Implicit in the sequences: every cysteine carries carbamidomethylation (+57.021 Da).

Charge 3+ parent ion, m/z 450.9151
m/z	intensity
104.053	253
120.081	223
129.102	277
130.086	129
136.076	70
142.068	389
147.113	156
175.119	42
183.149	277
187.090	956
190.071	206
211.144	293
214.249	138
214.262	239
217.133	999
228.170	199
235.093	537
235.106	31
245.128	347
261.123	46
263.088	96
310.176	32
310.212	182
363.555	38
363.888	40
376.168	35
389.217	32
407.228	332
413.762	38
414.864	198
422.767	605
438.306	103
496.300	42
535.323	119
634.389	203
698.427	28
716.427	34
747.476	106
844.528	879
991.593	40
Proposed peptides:
- MMPFPIVKPYK (confident, 99%)
Modified residues: none; Calculated mass: 1349.7240 Da; Share of listed intensity explained: 75%; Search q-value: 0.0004; Observed mass: 1349.723 Da; Order not fixed by the main ion series: none
Peak identities:
104.053	253	imm M
120.081	223	imm F
129.102	277	y1-H2O
130.086	129	y1-NH3
136.076	70	imm Y
142.068	389	?
147.113	156	y1
175.119	42	?
183.149	277	PI-CO internal
187.090	956	?
190.071	206	?
211.144	293	PI internal
214.249	138	?
214.262	239	?
217.133	999	PF-CO internal
228.170	199	VK internal
235.093	537	a2
235.106	31	?
245.128	347	PF internal
261.123	46	PY internal
263.088	96	b2
310.176	32	y2
310.212	182	PIV internal
363.555	38	y9^3
363.888	40	y9^3 isotope
376.168	35	MPF internal
389.217	32	y3-H2O
407.228	332	y3
413.762	38	?
414.864	198	?
422.767	605	y7^2
438.306	103	PIVK internal
496.300	42	y8^2
535.323	119	y4
634.389	203	y5
698.427	28	PIVKPY internal
716.427	34	?
747.476	106	y6
844.528	879	y7
991.593	40	y8

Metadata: Metaproteogenomic study of filamentous chemosynthetic microbial biofilms at a shallow-water CO2/H2S gas vent, comparing a young biofilm (grown 4 days on glass slides) with an established filament community on rocks. One sample of each stage was analysed by label-free metaproteomics, with metagenomes used for protein identification. Protein cleavage by trypsin.